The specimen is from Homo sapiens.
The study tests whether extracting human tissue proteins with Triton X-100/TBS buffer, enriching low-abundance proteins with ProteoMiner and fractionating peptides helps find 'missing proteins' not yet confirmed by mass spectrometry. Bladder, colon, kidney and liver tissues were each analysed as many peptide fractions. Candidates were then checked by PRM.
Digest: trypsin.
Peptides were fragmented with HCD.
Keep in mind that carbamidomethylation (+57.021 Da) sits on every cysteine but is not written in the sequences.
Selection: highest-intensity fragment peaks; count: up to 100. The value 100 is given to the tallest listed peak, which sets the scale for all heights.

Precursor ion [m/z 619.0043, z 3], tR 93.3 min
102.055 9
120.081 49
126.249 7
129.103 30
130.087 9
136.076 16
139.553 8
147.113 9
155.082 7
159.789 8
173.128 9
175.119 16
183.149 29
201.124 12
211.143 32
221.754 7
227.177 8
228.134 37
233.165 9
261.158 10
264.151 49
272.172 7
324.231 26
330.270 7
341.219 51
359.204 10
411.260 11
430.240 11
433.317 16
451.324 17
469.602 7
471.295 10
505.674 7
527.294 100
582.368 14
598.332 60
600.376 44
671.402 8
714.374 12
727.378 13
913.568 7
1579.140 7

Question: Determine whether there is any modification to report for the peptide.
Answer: No, none to report.

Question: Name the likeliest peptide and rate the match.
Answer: LSPLLFLENTEAPASPR
Chance of being right: 0.99

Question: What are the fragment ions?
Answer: 175.119 (y1), 272.172 (y2), 359.204 (y3), 430.240 (y4), 527.294 (y5), 264.151 (y5++), 598.332 (y6), 727.378 (y7), 201.124 (b2), 411.260 (b4), 173.128 (a2), 183.149 (internal PL-CO), 211.143 (internal PL), 227.177 (internal LL), 233.165 (internal LF-CO), 261.158 (internal LF), 324.231 (internal PLL), 471.295 (internal PLLF), 102.055 (immonium E), 120.081 (immonium F)

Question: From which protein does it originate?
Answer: Na(+)/H(+) exchange regulatory cofactor NHE-RF4 (NHERF4, Q86UT5), residues 422 to 438.

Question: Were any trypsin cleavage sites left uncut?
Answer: None present.

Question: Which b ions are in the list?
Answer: b2 and b4.